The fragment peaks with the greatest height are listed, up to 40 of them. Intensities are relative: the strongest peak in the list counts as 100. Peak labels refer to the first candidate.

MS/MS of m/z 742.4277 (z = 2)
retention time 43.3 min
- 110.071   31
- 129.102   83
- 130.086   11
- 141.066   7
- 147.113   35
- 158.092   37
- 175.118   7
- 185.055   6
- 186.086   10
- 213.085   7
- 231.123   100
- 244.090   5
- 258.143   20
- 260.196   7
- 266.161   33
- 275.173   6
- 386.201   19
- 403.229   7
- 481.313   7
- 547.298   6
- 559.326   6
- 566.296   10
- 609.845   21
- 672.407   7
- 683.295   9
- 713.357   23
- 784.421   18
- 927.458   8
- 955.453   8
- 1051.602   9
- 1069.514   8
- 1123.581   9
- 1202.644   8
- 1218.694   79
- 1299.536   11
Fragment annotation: immonium H = 110.071, y1-H2O = 129.102, y1-NH3 = 130.086, y1 = 147.113, y2 = 260.196, b2 = 266.161, b10-NH3 2+ = 547.298, y5 = 559.326, y11 2+ = 609.845, y6 = 672.407, y11 = 1218.694
Likeliest peptide: KHPAHLQLANNLK (90%)
Theoretical neutral mass: 1482.8419 Da | Backbone bonds with an ion: 5 of 12 | Source protein: Methionine--tRNA ligase, cytoplasmic (MES1, P00958) | Position in protein: 12-24 | Species: Saccharomyces cerevisiae | Neutral mass: 1482.841 Da

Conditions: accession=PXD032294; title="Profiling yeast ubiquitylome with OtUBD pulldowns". The biological material was derived from Saccharomyces cerevisiae. Recorded for this sample: material: whole cell lysate, affinity pulldown eluate; medium: YPD; time: mid-exponential phase. Digestion of the proteins employed trypsin. MS/MS acquired on Q Exactive.